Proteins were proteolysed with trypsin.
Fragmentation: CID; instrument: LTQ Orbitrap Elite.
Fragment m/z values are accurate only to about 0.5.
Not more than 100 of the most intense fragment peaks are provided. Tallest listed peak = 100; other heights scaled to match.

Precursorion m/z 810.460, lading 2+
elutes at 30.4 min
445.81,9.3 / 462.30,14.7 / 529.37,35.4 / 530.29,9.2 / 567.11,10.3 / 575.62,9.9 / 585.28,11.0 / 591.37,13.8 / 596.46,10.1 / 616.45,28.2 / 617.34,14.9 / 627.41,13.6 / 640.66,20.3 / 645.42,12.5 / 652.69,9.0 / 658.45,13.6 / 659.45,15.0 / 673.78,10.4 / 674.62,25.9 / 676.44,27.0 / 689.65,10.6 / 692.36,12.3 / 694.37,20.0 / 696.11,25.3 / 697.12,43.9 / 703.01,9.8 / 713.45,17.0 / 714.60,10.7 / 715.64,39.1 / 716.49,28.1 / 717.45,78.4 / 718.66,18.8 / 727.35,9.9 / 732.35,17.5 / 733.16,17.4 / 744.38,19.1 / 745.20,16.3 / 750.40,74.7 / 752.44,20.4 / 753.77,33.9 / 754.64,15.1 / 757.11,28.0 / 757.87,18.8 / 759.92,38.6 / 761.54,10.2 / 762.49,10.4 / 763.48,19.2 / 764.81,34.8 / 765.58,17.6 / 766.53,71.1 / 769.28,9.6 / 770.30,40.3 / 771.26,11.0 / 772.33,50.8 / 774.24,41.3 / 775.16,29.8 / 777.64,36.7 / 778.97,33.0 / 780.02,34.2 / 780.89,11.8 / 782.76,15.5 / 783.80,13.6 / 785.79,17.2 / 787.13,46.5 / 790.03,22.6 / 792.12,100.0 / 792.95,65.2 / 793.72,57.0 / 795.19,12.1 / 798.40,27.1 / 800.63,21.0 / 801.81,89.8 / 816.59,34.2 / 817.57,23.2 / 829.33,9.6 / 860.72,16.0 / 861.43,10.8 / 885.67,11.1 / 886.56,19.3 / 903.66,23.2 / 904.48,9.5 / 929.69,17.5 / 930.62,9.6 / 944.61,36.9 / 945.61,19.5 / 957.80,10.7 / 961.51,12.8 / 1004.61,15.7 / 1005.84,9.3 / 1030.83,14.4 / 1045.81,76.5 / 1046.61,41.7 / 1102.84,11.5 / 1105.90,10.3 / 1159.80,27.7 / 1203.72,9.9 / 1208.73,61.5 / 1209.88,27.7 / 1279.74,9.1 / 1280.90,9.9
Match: INLAYTKVTSPISGR [very high]
Elemental formula: C72H122N20O22
Share of listed intensity explained: 30%
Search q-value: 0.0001
Order not fixed by the main ion series: I1-N2, P11-R15
Assignments: 529.37 -> y5, 616.45 -> y6, 717.45 -> y7, 816.59 -> y8, 944.61 -> y9, 1045.81 -> y10, 1208.73 -> y11, 1279.74 -> y12, 697.12 -> y13²⁺, 676.44 -> b6, 903.66 -> b8, 1004.61 -> b9, 658.45 -> b6-H2O, 659.45 -> b6-NH3, 886.56 -> b8-NH3, 801.81 -> precursor-H2O²⁺, 530.29 -> y5 13C, 617.34 -> y6 13C, 817.57 -> y8 13C, 904.48 -> b8 13C, 945.61 -> y9 13C, 1046.61 -> y10 13C, 1209.88 -> y11 13C